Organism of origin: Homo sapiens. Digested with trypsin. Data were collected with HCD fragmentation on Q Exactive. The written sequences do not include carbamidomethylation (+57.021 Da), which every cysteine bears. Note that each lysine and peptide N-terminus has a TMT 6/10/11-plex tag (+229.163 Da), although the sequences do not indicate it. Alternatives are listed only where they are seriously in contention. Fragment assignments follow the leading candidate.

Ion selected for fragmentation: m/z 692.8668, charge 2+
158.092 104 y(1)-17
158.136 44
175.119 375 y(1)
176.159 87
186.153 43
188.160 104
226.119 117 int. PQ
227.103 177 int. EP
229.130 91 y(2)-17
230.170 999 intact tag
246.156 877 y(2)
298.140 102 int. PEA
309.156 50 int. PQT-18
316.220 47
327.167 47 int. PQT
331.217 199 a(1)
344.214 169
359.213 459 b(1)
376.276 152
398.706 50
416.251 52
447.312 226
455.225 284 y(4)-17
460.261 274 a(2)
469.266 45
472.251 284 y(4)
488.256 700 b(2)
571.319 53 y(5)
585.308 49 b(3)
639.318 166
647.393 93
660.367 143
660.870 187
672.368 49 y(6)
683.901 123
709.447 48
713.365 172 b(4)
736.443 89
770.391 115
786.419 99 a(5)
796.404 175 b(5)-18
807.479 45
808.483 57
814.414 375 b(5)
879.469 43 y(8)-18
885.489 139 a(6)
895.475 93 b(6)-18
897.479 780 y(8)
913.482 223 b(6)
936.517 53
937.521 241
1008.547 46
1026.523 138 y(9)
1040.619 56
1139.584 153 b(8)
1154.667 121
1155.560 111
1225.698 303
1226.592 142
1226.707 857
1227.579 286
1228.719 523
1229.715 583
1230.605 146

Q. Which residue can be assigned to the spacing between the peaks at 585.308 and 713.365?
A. The peaks are 128.057 apart, matching glutamine (Q) with residue mass 128.059.

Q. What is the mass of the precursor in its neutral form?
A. It comes to 1383.719 Da, via (m/z − 1.00728) × 2.

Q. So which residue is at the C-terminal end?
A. Residue: arginine (R).

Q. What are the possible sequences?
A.
1. EEPQTVPEAR: 0.99

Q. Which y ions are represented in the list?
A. y1, y2, y4, y5, y6, y8 and y9.

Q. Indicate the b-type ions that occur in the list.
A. b1, b2, b3, b4, b5, b6 and b8.